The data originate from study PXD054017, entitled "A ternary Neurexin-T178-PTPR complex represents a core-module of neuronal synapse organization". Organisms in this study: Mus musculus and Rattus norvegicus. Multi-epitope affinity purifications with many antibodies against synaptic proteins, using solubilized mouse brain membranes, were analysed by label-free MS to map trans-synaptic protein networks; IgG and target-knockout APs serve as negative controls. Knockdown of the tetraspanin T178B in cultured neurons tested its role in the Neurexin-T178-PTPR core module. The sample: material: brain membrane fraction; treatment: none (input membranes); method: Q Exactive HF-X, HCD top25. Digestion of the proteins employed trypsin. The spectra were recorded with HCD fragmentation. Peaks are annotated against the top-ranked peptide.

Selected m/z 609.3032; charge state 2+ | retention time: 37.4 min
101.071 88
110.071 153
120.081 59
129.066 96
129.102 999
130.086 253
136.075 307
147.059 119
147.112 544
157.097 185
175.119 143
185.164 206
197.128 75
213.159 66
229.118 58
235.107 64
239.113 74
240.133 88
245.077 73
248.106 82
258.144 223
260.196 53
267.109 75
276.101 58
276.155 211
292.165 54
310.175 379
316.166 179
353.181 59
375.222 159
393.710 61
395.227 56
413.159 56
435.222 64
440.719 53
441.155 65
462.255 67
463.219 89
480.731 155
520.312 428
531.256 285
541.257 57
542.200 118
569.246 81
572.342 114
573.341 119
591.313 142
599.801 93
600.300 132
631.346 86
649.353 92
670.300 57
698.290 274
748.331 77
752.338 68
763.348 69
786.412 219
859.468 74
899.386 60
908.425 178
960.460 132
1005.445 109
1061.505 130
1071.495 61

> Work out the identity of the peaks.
[(147.112, "y1"), (310.175, "y2"), (520.312, "y4"), (649.353, "y5"), (786.412, "y6"), (393.710, "y6 2+"), (960.460, "y7"), (480.731, "y7 2+"), (1061.505, "y8"), (531.256, "y8 2+"), (157.097, "b2"), (258.144, "b3"), (569.246, "b5"), (698.290, "b6"), (908.425, "b8"), (1071.495, "b9"), (130.086, "y1-NH3"), (292.165, "y2-H2O"), (631.346, "y5-H2O"), (240.133, "b3-H2O"), (129.102, "a2"), (541.257, "a5"), (670.300, "a6"), (600.300, "p-H2O 2+"), (239.113, "int. HE-CO"), (248.106, "int. TC(pam)-CO"), (267.109, "int. HE"), (276.101, "int. TC(pam)"), (413.159, "int. TC(pam)H"), (441.155, "int. C(pam)HE"), (542.200, "int. TC(pam)HE"), (110.071, "Imm-H"), (136.075, "Imm-Y")]

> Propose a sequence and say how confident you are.
GVTC(pam)HEPLYK - 90%

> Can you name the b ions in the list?
b2, b3, b5, b6, b8 and b9.

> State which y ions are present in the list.
y1, y2, y4, y5, y6, y7 and y8.

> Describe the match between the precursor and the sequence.
Calculation gives m/z 609.3028, hence an error of +0.7 ppm.

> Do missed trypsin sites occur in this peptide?
The peptide contains none.